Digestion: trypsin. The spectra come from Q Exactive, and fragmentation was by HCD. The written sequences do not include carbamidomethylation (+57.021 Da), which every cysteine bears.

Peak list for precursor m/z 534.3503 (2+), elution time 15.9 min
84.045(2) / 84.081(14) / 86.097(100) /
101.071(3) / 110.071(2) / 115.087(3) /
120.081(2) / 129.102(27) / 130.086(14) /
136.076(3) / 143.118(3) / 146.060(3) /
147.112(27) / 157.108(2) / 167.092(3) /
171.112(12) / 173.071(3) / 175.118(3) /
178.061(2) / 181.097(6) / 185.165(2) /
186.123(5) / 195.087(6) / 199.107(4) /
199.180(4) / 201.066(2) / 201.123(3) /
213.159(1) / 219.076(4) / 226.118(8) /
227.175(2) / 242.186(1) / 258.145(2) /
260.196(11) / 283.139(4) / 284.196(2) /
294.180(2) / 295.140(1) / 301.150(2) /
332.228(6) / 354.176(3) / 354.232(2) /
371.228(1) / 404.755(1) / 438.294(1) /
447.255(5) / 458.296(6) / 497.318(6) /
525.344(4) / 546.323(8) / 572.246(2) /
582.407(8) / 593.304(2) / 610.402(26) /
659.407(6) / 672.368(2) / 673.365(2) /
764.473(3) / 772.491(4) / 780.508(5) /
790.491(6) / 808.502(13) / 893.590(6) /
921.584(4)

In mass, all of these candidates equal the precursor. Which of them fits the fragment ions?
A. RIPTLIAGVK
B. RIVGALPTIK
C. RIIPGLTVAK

RIVGALPTIK, choice B. Matched fragment ions of the b and y series: 2 for A, 9 for B and 2 for C.

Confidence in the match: 0.98
Fragment ions: 84.081 Imm-K-NH3; 86.097 Imm-L/I; 129.102 y1-H2O+; 130.086 y1-NH3+; 147.112 y1+; 171.112 internal PT-CO; 181.097 internal PT-H2O; 185.165 internal IV-CO; 199.107 internal PT; 213.159 internal IV; 242.186 y2-H2O+; 260.196 y2+; 354.232 b7++; 404.755 b8++; 458.296 y4+; 497.318 b5+; 525.344 precursor-H2O++; 582.407 a6+; 610.402 b6+; 780.508 a8+; 790.491 b8-H2O+; 808.502 b8+; 893.590 a9+; 921.584 b9+